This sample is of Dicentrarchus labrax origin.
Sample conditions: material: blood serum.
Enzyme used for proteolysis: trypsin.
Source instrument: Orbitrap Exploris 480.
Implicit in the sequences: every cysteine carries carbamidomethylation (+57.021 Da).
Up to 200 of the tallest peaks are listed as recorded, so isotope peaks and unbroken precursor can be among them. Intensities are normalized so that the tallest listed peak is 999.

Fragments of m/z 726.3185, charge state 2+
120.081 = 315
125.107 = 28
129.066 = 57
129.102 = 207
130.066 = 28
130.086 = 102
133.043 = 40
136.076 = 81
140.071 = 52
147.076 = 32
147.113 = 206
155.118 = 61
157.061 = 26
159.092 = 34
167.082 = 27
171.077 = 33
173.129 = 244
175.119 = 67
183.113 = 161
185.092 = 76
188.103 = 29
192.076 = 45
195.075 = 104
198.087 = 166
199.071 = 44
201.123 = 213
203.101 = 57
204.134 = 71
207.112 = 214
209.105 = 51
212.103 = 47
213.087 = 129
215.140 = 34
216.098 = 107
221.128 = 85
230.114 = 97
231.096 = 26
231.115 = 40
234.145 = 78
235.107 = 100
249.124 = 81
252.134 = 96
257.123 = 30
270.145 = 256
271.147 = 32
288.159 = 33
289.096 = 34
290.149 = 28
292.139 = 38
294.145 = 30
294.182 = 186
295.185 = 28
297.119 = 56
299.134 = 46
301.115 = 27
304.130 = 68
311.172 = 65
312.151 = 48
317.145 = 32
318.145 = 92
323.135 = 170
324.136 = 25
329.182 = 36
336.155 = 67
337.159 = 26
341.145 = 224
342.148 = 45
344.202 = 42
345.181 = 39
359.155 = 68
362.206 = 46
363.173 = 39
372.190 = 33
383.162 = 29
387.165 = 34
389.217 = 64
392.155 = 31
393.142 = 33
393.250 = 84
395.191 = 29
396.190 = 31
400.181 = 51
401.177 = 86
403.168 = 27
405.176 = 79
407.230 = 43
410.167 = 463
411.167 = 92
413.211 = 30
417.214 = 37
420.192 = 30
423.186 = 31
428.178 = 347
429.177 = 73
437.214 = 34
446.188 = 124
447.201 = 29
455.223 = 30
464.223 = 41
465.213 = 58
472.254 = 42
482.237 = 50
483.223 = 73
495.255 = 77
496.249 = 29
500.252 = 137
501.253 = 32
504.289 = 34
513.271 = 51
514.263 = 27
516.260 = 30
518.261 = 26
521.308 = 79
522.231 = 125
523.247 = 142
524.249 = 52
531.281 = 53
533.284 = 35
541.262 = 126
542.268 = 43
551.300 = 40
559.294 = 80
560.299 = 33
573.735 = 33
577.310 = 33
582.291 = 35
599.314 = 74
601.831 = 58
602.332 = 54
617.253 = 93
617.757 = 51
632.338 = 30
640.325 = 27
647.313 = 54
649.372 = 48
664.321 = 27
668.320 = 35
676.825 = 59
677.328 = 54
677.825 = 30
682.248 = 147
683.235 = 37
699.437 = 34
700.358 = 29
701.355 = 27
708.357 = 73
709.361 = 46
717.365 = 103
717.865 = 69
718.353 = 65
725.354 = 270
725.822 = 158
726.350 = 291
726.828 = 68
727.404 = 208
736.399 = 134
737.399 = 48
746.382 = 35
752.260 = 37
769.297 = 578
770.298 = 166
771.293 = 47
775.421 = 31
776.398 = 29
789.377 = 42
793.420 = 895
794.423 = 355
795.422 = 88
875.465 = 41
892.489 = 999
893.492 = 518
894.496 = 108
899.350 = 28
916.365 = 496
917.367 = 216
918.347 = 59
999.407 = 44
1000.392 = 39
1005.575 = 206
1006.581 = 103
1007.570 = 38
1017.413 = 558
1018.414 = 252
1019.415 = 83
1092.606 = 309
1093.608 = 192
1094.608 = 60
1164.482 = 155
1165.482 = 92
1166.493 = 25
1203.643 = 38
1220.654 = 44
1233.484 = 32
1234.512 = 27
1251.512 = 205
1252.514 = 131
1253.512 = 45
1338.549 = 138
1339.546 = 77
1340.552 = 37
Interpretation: LSSFTFSCCQSK
Chance of being right: 0.99
Modified residues: only the fixed ones | Elemental formula: C61H94N16O21S2 | Theoretical neutral mass: 1450.6221 Da | Precursor error: +0.2 ppm | Explained intensity: 31% | Bonds covered: 10 of 11 | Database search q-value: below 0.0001 | Neutral mass: 1450.622 Da | Order not fixed by the main ion series: S7-C8
Assignments:
m/z 120.08: imm. F
m/z 129.10: y(1)-H2O
m/z 130.09: y(1)-NH3
m/z 133.04: imm. C(cam)
m/z 147.11: y(1)
m/z 173.13: a(2)
m/z 183.11: b(2)-H2O
m/z 201.12: b(2)
m/z 234.15: y(2)
m/z 270.15: b(3)-H2O
m/z 271.15: b(3)-H2O iso1
m/z 288.16: b(3)
m/z 318.15: int SFT-H2O
m/z 336.16: int SFT
m/z 337.16: int SFT iso1
m/z 345.18: y(3)-NH3
m/z 362.21: y(3)
m/z 396.19: int FTF
m/z 417.21: b(4)-H2O
m/z 423.19: int SSFT
m/z 483.22: int SFTF
m/z 518.26: b(5)-H2O
m/z 522.23: y(4)
m/z 573.74: y(9)-H2O++
m/z 617.25: y(10)-H2O++
m/z 617.76: y(10)-H2O++ iso1
m/z 769.30: y(6)
m/z 770.30: y(6) iso1
m/z 916.37: y(7)
m/z 917.37: y(7) iso1
m/z 999.41: y(8)-H2O
m/z 1000.39: y(8)-NH3
m/z 1017.41: y(8)
m/z 1018.41: y(8) iso1
m/z 1019.42: y(8) iso2
m/z 1164.48: y(9)
m/z 1165.48: y(9) iso1
m/z 1166.49: y(9) iso2
m/z 1251.51: y(10)
m/z 1252.51: y(10) iso1
m/z 1253.51: y(10) iso2
m/z 1338.55: y(11)
m/z 1339.55: y(11) iso1
m/z 1340.55: y(11) iso2
Probable second peptide in the scan: ETQSIVGSQQVFK/2 at m/z 725.88, with b(2) 231.10, y(2) 294.18, b(3) 359.16, y(3) 393.25, b(4) 446.19, y(4) 521.31, y(6) 736.40, y(7) 793.42, y(8) 892.49, y(9) 1005.58, y(10) 1092.61